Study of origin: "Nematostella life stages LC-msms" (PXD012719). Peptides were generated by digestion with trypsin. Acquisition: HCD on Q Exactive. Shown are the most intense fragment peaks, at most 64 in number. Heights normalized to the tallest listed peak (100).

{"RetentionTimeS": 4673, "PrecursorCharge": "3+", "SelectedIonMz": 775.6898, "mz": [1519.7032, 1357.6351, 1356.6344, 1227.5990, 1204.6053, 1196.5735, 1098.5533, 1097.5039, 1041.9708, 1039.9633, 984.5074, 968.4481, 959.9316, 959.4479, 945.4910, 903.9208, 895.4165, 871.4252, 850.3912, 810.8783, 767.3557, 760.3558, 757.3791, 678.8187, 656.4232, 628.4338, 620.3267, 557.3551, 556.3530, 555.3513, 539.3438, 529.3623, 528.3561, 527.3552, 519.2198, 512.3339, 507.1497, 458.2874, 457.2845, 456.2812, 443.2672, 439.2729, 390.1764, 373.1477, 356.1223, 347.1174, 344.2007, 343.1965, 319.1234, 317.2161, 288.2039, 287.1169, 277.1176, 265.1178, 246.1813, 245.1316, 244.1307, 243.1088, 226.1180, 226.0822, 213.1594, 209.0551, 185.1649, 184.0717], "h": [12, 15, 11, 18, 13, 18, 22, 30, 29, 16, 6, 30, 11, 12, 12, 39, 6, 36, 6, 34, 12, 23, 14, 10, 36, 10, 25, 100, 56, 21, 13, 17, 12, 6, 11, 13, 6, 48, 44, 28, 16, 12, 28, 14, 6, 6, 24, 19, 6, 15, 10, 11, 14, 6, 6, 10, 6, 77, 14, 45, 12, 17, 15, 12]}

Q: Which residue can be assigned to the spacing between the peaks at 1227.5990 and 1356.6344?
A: The residue matching the gap of 129.0354 is glutamate (E), residue mass 129.0426.

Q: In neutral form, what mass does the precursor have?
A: Using (m/z − 1.00728) × 3, the mass is 2324.048 Da.

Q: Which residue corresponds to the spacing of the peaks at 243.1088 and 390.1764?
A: The match is phenylalanine (F): gap 147.0676, residue mass 147.0684.

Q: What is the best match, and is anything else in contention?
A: NQFEWTYEENINHSSEAVK [0.90]

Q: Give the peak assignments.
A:
246.1813 → y2+
317.2161 → y3+
620.3267 → y6+
757.3791 → y7+
871.4252 → y8+
984.5074 → y9+
1098.5533 → y10+
1227.5990 → y11+
1356.6344 → y12+
678.8187 → y12++
1519.7032 → y13+
760.3558 → y13++
810.8783 → y14++
903.9208 → y15++
968.4481 → y16++
1041.9708 → y17++
243.1088 → b2+
390.1764 → b3+
519.2198 → b4+
895.4165 → y15-NH3++
959.4479 → y16-H2O++
959.9316 → y16-NH3++
1097.5039 → y18-NH3++
226.0822 → b2-NH3+
373.1477 → b3-NH3+
265.1178 → internal TY
277.1176 → internal FE
1357.6351 → y12+ M+1

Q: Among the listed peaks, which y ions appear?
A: y2, y3, y6, y7, y8, y9, y10, y11, y12, y13, y14, y15, y16 and y17.

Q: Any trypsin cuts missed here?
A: Missed cleavages: none.

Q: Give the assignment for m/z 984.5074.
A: m/z 984.5074 is assigned as y9+, that is, the last 9 residues (INHSSEAVK), charge 1+.